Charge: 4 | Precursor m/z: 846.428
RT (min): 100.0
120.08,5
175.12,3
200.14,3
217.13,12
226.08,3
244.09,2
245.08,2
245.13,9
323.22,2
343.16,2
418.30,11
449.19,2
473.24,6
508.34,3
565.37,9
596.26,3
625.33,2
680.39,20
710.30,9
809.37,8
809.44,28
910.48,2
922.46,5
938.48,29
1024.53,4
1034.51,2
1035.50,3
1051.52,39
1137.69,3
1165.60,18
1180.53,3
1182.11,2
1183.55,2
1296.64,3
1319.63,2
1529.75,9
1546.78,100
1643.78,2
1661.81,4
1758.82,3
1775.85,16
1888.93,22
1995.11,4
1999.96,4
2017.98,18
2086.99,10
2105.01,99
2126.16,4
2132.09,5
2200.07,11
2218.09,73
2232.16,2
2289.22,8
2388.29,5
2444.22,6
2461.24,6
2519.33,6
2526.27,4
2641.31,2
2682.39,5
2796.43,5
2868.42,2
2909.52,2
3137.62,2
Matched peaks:
175.12 y1 +R
449.19 y3 +NC[Carbamidomethyl]
596.26 y4 +F
710.30 y5 +N
809.37 y6 +V
922.46 y7 +I
1546.78 y12
1661.81 y13 +D
1775.85 y14 +N
1888.93 y15 +L
2017.98 y16 +E
2105.01 y17 +S
2218.09 y18 +L
418.30 b1 +[TMTpro]-I
565.37 b2 +F
680.39 b3 +D
809.44 b4 +E
938.48 b5 +E
1165.60 b7 +NI
2461.24 b18
1319.63 y10-NH3
1529.75 y12-NH3
1643.78 y13-H2O
1758.82 y14-NH3
1999.96 y16-H2O
2086.99 y17-H2O
2200.07 y18-H2O
1034.51 b6-H2O
1035.50 b6-NH3
2444.22 b18-NH3
910.48 a5
226.08 internal-EN-H2O
244.09 internal-EN
245.08 internal-DE
343.16 internal-LND
625.33 internal-PLREE
120.08 Imm-F
First choice: [TMTpro]-IFDEENILSELNDPLREEIVNFNC[Carbamidomethyl]R (near certain, 99%)
Mods: a TMTpro tag on the N-terminus and carbamidomethylation on C24
Elemental formula: C141[13C]7H233N37[15N]2O49S
Calculated monoisotopic mass: 3381.6836 Da
From protein: Potassium/sodium hyperpolarization-activated cyclic nucleotide-gated channel 1 (Hcn1, Q9JKB0)
Observed mass: 3381.683 Da
Order not shown by the fragments: N6-I7, P14-E18, N23-C24

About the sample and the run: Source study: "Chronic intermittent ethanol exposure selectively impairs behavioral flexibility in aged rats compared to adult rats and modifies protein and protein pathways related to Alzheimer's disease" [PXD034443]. Species: Rattus norvegicus. Conditions of this sample: material: hippocampus; time: young adult (8 weeks old at start); tmt mix: ethanol gavage and water gavage rats; fraction: 20. The protease used was trypsin. MS used: Q Exactive HF.